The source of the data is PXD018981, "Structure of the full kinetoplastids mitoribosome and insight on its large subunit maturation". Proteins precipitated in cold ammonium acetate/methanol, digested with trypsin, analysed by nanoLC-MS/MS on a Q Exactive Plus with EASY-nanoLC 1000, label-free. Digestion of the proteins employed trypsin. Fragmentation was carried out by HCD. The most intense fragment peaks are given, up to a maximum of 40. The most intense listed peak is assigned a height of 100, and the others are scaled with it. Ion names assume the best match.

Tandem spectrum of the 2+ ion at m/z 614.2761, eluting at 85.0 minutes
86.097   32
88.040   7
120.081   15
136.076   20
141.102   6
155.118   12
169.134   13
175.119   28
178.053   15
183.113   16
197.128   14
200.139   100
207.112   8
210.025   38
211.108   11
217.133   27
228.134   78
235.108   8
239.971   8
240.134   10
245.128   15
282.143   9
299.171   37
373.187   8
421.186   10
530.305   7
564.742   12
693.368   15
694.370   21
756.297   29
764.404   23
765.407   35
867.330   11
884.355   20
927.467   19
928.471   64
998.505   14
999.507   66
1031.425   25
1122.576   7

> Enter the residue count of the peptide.
Length: 10 residues.

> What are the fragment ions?
175.119 (y1) | 421.186 (y3) | 756.297 (y6) | 884.355 (y7) | 1031.425 (y8) | 564.742 (y9^2) | 197.128 (b2) | 867.330 (y7-NH3) | 169.134 (a2) | 373.187 (internal PFQ) | 88.040 (imm(D)) | 120.081 (imm(F)) | 136.076 (imm(Y))

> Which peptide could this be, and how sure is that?
VPFQGYDMDR (99%)
Likely also present: NLAYAYNGALR, charge 2, m/z 613.32; its peaks: 228.134 (b2) | 299.171 (b3) | 530.305 (y5) | 693.368 (y6) | 764.404 (y7) | 927.467 (y8) | 998.505 (y9)